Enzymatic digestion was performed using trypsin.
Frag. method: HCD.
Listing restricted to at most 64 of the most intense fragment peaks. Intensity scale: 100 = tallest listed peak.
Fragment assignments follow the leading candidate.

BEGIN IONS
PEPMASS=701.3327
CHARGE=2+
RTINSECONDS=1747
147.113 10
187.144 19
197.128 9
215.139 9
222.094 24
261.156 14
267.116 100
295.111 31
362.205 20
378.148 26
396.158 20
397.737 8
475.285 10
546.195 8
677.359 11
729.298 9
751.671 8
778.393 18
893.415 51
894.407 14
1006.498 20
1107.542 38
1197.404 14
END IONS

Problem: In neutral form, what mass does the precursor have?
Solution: First m/z − 1.00728, then × 2: 1400.651 Da.

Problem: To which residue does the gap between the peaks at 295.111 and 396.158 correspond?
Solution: Taking the difference yields 101.047, in agreement with threonine (T), residue mass 101.048.

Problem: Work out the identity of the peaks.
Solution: 147.113 (y1), 261.156 (y2), 362.205 (y3), 475.285 (y4), 677.359 (y6), 778.393 (y7), 893.415 (y8), 1006.498 (y9), 1107.542 (y10), 295.111 (b2), 396.158 (b3), 378.148 (b3-H2O), 267.116 (a2), 187.144 (internal TI-CO), 197.128 (internal TI-H2O), 215.139 (internal TI)

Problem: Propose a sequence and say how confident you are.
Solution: MYTIDTSDLTNK, probability 99%

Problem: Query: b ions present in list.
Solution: b2 and b3.

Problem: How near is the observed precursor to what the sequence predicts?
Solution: Computed m/z 701.3319, giving +1.1 ppm error.

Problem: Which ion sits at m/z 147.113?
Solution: m/z 147.113 corresponds to y1, i.e. the last residue (K), charge 1+.